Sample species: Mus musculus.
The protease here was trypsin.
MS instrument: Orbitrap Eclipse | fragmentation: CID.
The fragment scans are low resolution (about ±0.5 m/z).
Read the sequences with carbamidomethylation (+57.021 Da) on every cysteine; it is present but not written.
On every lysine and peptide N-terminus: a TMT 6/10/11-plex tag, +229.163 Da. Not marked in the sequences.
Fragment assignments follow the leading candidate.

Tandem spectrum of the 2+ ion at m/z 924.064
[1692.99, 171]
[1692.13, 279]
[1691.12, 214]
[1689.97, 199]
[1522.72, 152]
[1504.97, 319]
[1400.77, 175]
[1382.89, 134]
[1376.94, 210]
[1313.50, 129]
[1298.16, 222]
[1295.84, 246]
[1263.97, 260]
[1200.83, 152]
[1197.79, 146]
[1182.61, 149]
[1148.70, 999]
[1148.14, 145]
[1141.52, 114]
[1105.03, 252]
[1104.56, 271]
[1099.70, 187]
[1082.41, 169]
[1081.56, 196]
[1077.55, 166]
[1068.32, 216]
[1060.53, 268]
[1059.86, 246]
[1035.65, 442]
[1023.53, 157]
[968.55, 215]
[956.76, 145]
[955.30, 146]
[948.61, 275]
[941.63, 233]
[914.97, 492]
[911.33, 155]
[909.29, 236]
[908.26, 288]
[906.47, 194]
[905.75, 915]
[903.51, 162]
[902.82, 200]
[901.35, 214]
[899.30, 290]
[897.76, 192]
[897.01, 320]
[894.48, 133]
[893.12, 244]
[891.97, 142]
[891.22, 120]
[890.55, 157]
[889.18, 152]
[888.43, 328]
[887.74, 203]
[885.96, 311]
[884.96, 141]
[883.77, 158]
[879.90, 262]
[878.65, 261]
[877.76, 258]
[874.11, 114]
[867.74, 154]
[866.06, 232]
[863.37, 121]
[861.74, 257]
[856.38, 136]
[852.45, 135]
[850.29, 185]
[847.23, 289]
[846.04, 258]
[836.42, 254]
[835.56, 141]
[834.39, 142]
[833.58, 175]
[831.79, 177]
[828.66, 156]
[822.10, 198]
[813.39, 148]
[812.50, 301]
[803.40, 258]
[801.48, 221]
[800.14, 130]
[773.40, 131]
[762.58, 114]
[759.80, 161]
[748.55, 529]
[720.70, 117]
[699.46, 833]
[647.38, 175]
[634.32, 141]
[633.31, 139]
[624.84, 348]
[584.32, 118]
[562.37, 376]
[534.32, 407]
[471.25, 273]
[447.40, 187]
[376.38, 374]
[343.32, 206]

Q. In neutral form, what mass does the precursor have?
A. M = (m/z − 1.00728) × 2 = 1846.113 Da.

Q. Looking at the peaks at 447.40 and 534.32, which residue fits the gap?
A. That is a gap of 86.92, so it matches serine (S) (residue mass 87.03).

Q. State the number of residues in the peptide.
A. It contains 13 residues.

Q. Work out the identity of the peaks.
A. y1 +K 376.38, y2 +A 447.40, y3 +S 534.32, y4 +I 647.38, y5 +T 748.55, y7 +SI 948.61, y8 +S 1035.65, y9 +L 1148.70, y11 +LD 1376.94, y12 +Q 1504.97, b1 +L 343.32, b2 +Q 471.25, b3 +L 584.32, b4 +D 699.46, b5 +L 812.50, b8 +SSI 1099.70, b9 +T 1200.83, b11 +IS 1400.77, b7-H2O 968.55, b9-H2O 1182.61, b10-H2O 1295.84, b11-H2O 1382.89, p-H2O^2 914.97, b5 13C 813.39

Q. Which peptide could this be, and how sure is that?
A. LQLDLSSITISAK
Chance of being right: 99%

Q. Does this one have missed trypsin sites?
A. No, none.

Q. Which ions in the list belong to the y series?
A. y1, y2, y3, y4, y5, y7, y8, y9, y11 and y12.

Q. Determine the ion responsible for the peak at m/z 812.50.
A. The peak at m/z 812.50 is the ion b5, which here means the first 5 residues (LQLDL), charge 1+.

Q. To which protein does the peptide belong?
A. ATPase family AAA domain-containing protein 2 (Atad2, Q8CDM1), residues 320 to 332.